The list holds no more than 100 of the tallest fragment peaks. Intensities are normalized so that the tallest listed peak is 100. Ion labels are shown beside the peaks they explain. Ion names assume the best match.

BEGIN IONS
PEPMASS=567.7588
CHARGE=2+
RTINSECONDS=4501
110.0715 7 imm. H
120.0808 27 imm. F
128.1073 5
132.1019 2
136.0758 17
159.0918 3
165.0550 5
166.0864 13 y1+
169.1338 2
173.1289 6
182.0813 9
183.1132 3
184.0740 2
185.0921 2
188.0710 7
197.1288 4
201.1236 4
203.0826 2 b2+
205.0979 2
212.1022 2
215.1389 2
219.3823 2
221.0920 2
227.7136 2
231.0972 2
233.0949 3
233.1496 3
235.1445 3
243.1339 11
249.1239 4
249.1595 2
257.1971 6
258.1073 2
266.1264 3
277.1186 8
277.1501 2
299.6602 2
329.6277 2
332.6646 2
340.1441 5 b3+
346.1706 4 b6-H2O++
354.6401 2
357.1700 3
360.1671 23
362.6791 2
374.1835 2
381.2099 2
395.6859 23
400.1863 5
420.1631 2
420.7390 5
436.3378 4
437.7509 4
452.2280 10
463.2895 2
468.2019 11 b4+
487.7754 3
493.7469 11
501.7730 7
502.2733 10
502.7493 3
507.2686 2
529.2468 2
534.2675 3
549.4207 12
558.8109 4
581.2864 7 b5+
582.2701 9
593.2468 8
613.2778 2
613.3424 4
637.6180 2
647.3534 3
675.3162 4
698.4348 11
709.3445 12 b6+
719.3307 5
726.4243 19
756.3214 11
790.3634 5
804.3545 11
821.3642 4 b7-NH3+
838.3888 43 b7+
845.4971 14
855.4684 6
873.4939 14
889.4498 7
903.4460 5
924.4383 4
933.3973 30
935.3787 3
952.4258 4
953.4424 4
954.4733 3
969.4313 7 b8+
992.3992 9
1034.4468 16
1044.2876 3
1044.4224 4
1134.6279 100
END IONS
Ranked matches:
* MAHQIQEMF: 0.99
PTMs: none
Molecular formula: C49H75N13O14S2
Monoisotopic mass: 1133.4998 Da
Error: +2.9 ppm
Intensity explained: 19%
Bonds covered: 7 of 8
From protein: E3 ubiquitin-protein ligase AMFR (AMFR, Q9UKV5)
Position in protein: 460-468
Organism: Homo sapiens
Measured neutral mass: 1133.503 Da
Residues the ladder does not order: M1-A2

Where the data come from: Taxon: Homo sapiens. Sample conditions: material: primary tumor tissue (colon); clinical group: colorectal adenocarcinoma; extract: HLA class I peptides (W6/32 immunoprecipitation). Enzyme: none (no digestion step). The instrument was Orbitrap Ascend.